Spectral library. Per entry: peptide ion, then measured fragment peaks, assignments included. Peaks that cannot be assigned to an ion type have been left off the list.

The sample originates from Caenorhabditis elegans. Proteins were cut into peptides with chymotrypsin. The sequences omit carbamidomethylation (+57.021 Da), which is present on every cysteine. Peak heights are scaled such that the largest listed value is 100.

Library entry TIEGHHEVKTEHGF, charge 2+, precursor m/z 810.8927
(187.14, 100) (a2)
(195.09, 40) (int. GH)
(215.14, 19) (b2)
(249.10, 18) (int. HE-H2O)
(267.11, 36) (int. HE)
(275.13, 12) (int. HH)
(306.12, 13) (int. EGH-H2O)
(324.13, 19) (int. EGH)
(348.17, 11) (int. HEV-H2O)
(360.17, 82) (y3)
(366.18, 14) (int. HEV)
(368.16, 10) (int. TEH)
(461.19, 17) (int. EGHH)
(489.21, 12) (y4)
(494.27, 7) (int. HEVK)
(496.25, 10) (int. KTEH)
(510.27, 42) (a5)
(520.25, 7) (b5-H2O)
(538.26, 32) (b5)
(647.33, 17) (a6)
(657.31, 7) (b6-H2O)
(675.32, 21) (b6)
(718.35, 25) (y6)
(802.39, 11) (parent-NH3²⁺)
(804.37, 37) (b7)
(817.42, 18) (y7)
(875.44, 8) (a8)
(903.43, 14) (b8)
(928.45, 10) (y8-H2O)
(946.46, 20) (y8)
(1031.53, 9) (b9)
(1083.52, 40) (y9)
(1243.60, 7) (b11-H2O)
(1261.62, 7) (b11)
(1277.60, 11) (y11)
(1370.68, 14) (a12)
(1398.68, 12) (b12)
(1406.65, 15) (y12)
Conf.: near certain

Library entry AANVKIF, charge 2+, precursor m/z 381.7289
(84.08, 19) (imm K-NH3)
(86.10, 18) (imm L/I)
(87.06, 11) (imm N)
(115.09, 100) (a2)
(120.08, 41) (imm F)
(143.08, 55) (b2)
(166.09, 42) (y1)
(257.12, 26) (b3)
(279.17, 17) (y2)
(285.16, 14) (int. ANV)
(328.20, 9) (a4)
(341.26, 13) (int. VKI)
(342.21, 11) (int. NVK)
(356.19, 6) (b4)
(407.27, 35) (y3)
(455.30, 32) (int. NVKI)
(506.33, 5) (y4)
(603.35, 3) (y5-NH3)
Conf.: near certain

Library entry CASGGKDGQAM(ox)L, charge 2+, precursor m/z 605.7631
(132.10, 4) (y1)
(133.04, 21) (a1)
(141.07, 16) (int. AS-H2O)
(159.08, 4) (int. AS)
(186.12, 7) (int. GK)
(204.08, 100) (a2)
(215.14, 14) (y2-CH4SO)
(219.08, 11) (int. AM(ox))
(232.08, 45) (b2)
(279.14, 18) (y2)
(286.18, 5) (y3-CH4SO)
(319.11, 20) (b3)
(350.18, 6) (y3)
(372.15, 7) (int. DGQA)
(422.67, 5) (b9-NH3²⁺)
(586.29, 5) (y6-CH4SO)
(771.40, 5) (y8-CH4SO)
(778.38, 4) (y7)
(828.42, 6) (y9-CH4SO)
(835.40, 6) (y8)
(861.35, 6) (b9)
(892.42, 10) (y9)
(914.38, 7) (b10-H2O)
(915.45, 28) (y10-CH4SO)
(932.39, 13) (b10)
(979.45, 23) (y10)
Conf.: near certain

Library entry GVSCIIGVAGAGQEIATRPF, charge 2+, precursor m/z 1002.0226
(248.07, 22) (int. SC)
(263.14, 13) (y2)
(361.15, 15) (int. SCI)
(386.15, 9) (b4-H2O)
(591.33, 11) (y5)
(704.41, 9) (y6)
(833.46, 10) (y7)
(1018.54, 30) (y9)
(1146.59, 71) (y11)
(1217.63, 94) (y12)
(1316.70, 17) (y13)
(1373.72, 100) (y14)
(1486.80, 70) (y15)
Conf.: near certain